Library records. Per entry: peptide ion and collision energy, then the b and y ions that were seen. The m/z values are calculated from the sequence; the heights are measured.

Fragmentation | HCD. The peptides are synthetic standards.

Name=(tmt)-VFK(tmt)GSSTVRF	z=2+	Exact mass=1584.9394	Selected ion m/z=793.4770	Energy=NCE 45
No.  Mass  height  ion
1  322.187  140  y2
2  329.239  999  b1
3  421.256  160  y3
4  476.307  410  b2
5  489.313  90  b5++
6  522.303  130  y4
7  532.829  230  b6++
8  555.827  70  y8++
9  583.353  350  b7++
10  609.336  130  y5
11  632.887  50  b8++
12  696.367  70  y6
13  753.389  140  y7
14  833.565  90  b3
15  1110.647  300  y8
16  1257.715  150  y9

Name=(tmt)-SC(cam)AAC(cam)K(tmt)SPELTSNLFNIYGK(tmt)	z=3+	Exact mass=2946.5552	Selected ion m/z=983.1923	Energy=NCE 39
No.  Mass  height  ion
1  317.202  180  b1
2  376.276  470  y1
3  433.297  769  y2
4  477.233  170  b2
5  548.270  170  b3
6  568.801  270  b6++
7  596.361  999  y3
8  612.318  420  b7++
9  619.307  150  b4
10  709.445  290  y4
11  725.365  639  b9++
12  779.338  90  b5
13  781.907  280  b10++
14  823.488  390  y5
15  832.431  190  b11++
16  875.947  140  b12++
17  932.969  529  b13++
18  970.556  280  y6
19  989.511  220  b14++
20  1063.045  70  b15++
21  1083.640  60  y7
22  1120.066  150  b16++
23  1136.596  70  b6
24  1176.608  40  b17++
25  1197.683  70  y8
26  1223.628  70  b7
27  1284.715  80  y9
28  1385.763  40  y10
29  1449.723  40  b9

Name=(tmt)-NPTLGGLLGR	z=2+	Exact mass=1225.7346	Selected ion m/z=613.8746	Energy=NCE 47
No.  Mass  height  ion
1  175.119  739  y1
2  232.140  200  y2
3  344.213  999  b1
4  345.224  180  y3
5  441.266  80  b2
6  442.272  40  y9++
7  458.309  40  y4
8  515.330  60  y5
9  542.314  190  b3
10  572.352  140  y6
11  655.398  60  b4
12  685.436  100  y7
13  712.419  110  b5
14  769.441  310  b6
15  786.483  60  y8
16  882.525  50  b7
17  883.536  220  y9

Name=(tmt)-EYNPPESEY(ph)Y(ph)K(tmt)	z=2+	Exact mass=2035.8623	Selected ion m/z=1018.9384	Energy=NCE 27
No.  Mass  height  ion
1  359.213  150  b1
2  376.276  50  y1
3  522.276  200  b2
4  619.305  20  y2
5  636.319  999  b3
6  701.283  60  y8++
7  733.372  60  b4
8  839.836  10  y10++
9  862.335  40  y3
10  959.467  100  b6
11  1046.499  20  b7
12  1078.410  80  y5
13  1175.542  20  b8
14  1207.452  20  y6
15  1304.505  90  y7
16  1401.558  460  y8
17  1515.601  40  y9
18  1661.601  10  b10
19  1678.664  40  y10

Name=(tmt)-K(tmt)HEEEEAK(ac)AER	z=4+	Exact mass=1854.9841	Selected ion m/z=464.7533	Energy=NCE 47
No.  Mass  height  ion
1  175.119  849  y1
2  294.218  300  b1++
3  304.162  250  y2
4  328.196  70  b4+++
5  362.747  969  b2++
6  375.199  999  y3
7  427.268  759  b3++
8  491.790  410  b4++
9  545.304  450  y4
10  556.311  300  b5++
11  587.428  160  b1
12  616.341  240  y5
13  620.832  130  b6++
14  745.384  50  y6

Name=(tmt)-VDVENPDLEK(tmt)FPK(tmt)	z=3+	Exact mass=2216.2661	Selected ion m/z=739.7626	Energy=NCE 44
No.  Mass  height  ion
1  329.239  200  b1
2  376.276  230  y1
3  444.266  999  b2
4  473.328  490  y2
5  489.331  20  y4++
6  543.334  200  b3
7  610.394  20  y6++
8  620.397  80  y3
9  672.377  280  b4
10  716.434  10  y8++
11  786.419  170  b5
12  883.472  20  b6
13  998.499  130  b7
14  1111.583  10  b8
15  1240.626  20  b9

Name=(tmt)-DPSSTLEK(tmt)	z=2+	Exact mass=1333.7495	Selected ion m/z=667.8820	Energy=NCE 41
No.  Mass  height  ion
1  345.197  999  b1
2  376.276  340  y1
3  442.250  40  b2
4  505.318  210  y2
5  529.282  30  b3
6  616.314  90  b4
7  618.402  130  y3
8  717.362  150  b5
9  719.450  120  y4
10  806.482  120  y5
11  893.514  80  y6
12  959.488  80  b7
13  990.567  729  y7

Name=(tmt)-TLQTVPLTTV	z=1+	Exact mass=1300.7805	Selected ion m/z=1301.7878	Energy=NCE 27
No.  Mass  height  ion
1  331.218  20  b1
2  444.302  40  b2
3  530.318  90  y5
4  572.361  90  b3
5  629.387  30  y6
6  673.408  250  b4
7  772.477  999  b5
8  869.529  20  b6
9  982.613  100  b7
10  1083.661  100  b8
11  1184.709  60  b9

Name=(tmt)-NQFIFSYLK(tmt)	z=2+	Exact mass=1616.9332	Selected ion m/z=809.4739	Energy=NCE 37
No.  Mass  height  ion
1  344.213  809  b1
2  376.276  999  y1
3  472.272  759  b2
4  489.360  400  y2
5  619.340  689  b3
6  652.423  200  y3
7  732.424  420  b4
8  739.455  300  y4
9  879.493  210  b5
10  886.524  360  y5
11  966.525  160  b6
12  999.608  160  y6
13  1129.588  80  b7
14  1146.676  100  y7
15  1242.672  50  b8
16  1274.735  40  y8

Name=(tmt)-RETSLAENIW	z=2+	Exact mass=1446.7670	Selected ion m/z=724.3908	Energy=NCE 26
No.  Mass  height  ion
1  205.097  80  y1
2  318.181  50  y2
3  386.271  10  b1
4  408.742  10  b5++
5  444.261  30  b6++
6  508.782  170  b7++
7  515.314  10  b2
8  565.804  999  b8++
9  616.362  10  b3
10  622.346  669  b9++
11  703.394  30  b4
12  816.478  30  b5
13  887.515  50  b6
14  1016.557  90  b7
15  1130.600  270  b8
16  1243.684  90  b9

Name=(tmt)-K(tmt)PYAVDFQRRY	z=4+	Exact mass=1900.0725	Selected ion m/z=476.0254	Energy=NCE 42
No.  Mass  height  ion
1  182.081  70  y1
2  247.645  20  y3++
3  294.218  619  b1++
4  311.675  30  y4++
5  338.182  140  y2
6  342.744  100  b2++
7  385.209  999  y5++
8  424.276  749  b3++
9  442.722  30  y6++
10  459.794  749  b4++
11  492.257  20  y7++
12  494.283  20  y3
13  509.328  120  b5++
14  521.973  30  b9+++
15  527.775  140  y8++
16  566.842  450  b6++
17  587.428  110  b1
18  609.307  50  y9++
19  622.342  20  y4
20  657.833  200  y10++
21  769.410  60  y5
22  884.437  10  y6
23  918.581  10  b4
24  983.506  10  y7
25  1314.659  20  y10

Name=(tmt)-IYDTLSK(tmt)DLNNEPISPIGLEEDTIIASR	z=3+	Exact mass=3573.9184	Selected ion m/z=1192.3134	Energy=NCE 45
No.  Mass  height  ion
1  175.119  420  y1
2  262.151  120  y2
3  333.188  140  y3
4  343.254  589  b1
5  446.272  170  y4
6  506.318  200  b2
7  559.356  140  y5
8  621.345  999  b3
9  640.387  90  b7++
10  660.404  889  y6
11  697.900  450  b8++
12  722.392  340  b4
13  754.442  30  b9++
14  775.431  190  y7
15  811.464  150  b10++
16  835.476  190  b5
17  868.485  170  b11++
18  904.473  230  y8
19  922.508  130  b6
20  933.006  140  b12++
21  981.533  40  b13++
22  1033.516  110  y9
23  1034.531  50  y19++
24  1038.075  40  b14++
25  1146.600  70  y10
26  1203.622  250  y11
27  1316.706  60  y12
28  1394.793  90  b8
29  1413.758  190  y13
30  1500.790  80  y14
31  1710.927  70  y16